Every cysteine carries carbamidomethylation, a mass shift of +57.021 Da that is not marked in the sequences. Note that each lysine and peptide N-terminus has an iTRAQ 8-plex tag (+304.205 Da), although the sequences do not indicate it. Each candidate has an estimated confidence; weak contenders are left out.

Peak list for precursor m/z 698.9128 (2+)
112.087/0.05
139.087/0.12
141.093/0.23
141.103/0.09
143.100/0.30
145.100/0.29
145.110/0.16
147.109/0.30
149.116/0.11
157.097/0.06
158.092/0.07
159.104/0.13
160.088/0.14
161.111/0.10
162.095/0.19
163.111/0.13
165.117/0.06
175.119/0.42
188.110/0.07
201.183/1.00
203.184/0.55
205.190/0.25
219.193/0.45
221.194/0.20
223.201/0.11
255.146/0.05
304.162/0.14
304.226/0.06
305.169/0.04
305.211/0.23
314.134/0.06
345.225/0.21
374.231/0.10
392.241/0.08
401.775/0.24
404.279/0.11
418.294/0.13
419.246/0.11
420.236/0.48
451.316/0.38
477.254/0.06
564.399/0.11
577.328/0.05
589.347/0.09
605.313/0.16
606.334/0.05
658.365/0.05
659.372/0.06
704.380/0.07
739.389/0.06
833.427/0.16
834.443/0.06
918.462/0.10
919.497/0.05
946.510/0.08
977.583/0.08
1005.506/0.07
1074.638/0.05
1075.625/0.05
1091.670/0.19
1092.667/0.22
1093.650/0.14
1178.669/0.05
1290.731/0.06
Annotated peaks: 420.236 b(1), 451.316 y(1), 305.211 intact tag, 605.313 b(3), 833.427 b(5), 564.399 y(2), 977.583 y(6), 946.510 b(6), 392.241 a(1), 704.380 b(4), 477.254 b(2), 577.328 a(3)
Proposed peptides: {"N[Deamidated]GQVEIK": "99%"}
Modified residues: deamidation on N1
Formula: C47[13C]14H105N15[15N]2O19
Calculated monoisotopic mass: 1395.8183 Da
Error: -5.2 ppm
Explained intensity: 19%
Bond coverage: 6 of 6
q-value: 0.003
Protein: C4b-binding protein alpha chain (C4BPA, P04003)
Precursor neutral mass: 1395.811 Da

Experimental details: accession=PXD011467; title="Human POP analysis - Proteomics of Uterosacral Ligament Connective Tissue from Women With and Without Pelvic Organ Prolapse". Organism(s): Homo sapiens. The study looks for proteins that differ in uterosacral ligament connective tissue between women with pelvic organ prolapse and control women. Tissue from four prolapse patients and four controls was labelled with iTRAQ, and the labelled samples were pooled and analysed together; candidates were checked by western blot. Sample details: material: uterosacral ligament connective tissue. Proteolysis: trypsin. Instrument of acquisition: Q Exactive.